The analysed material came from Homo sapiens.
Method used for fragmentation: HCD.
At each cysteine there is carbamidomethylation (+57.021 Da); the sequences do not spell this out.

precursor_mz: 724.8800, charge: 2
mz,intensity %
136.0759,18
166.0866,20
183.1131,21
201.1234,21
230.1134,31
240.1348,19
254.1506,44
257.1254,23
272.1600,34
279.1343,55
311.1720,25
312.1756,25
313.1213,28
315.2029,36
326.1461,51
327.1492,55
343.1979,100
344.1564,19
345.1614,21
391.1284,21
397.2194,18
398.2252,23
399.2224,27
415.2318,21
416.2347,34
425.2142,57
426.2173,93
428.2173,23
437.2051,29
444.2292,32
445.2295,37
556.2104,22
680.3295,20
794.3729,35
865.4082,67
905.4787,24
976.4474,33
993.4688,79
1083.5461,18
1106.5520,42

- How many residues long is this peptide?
  It contains 14 residues.

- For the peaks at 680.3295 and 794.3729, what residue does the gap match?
  The gap equals 114.0434 and corresponds to asparagine (N), which has a residue mass of 114.0429.

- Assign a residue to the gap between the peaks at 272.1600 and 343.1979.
  Peak-to-peak difference 71.0379; matches alanine (A), residue mass 71.0371.

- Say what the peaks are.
  y6 (680.3295), y7 +N (794.3729), y8 +A (865.4082), y9 +Q (993.4688), y10 +I (1106.5520), b2 +IS (201.1234), b3 +A (272.1600), b4 +A (343.1979), y9-NH3 (976.4474), b2-H2O (183.1131), b3-H2O (254.1506), a4 (315.2029), internal SAA (230.1134)

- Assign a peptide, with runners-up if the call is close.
  ISAAIQANGEM[+15.9949]VTK (99%)

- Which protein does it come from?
  Exportin-1 (XPO1, O14980), residues 728 to 741.

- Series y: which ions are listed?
  y6, y7, y8, y9 and y10.